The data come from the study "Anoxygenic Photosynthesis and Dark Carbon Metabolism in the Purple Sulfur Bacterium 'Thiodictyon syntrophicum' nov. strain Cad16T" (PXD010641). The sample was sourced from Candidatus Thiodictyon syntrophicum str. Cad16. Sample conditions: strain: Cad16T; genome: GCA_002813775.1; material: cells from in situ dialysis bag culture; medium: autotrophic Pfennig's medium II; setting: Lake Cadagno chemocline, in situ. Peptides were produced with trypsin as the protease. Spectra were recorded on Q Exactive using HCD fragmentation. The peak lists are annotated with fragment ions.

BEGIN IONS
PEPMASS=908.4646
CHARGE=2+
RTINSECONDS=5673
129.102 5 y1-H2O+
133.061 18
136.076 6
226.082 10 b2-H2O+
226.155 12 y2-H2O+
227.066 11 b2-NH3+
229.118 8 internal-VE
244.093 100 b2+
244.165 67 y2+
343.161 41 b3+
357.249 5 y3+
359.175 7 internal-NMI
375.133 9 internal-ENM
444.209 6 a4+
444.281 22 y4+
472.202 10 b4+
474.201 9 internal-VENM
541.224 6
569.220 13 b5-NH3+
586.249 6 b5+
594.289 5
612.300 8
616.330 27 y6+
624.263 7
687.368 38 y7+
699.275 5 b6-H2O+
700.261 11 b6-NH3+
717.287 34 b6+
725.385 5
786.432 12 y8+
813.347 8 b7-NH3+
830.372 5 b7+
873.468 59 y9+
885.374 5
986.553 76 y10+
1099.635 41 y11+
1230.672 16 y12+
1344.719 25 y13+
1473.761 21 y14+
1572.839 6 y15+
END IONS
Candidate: DQVENMILSVAGDSLPK 99%
PTMs: none; Theoretical neutral mass: 1814.9084 Da; Mass error: +3.4 ppm; Matched intensity: 92%; Bond coverage: 13 of 16; Observed mass: 1814.915 Da; Residues whose order the peaks leave open: D1-Q2, G12-D13, P16-K17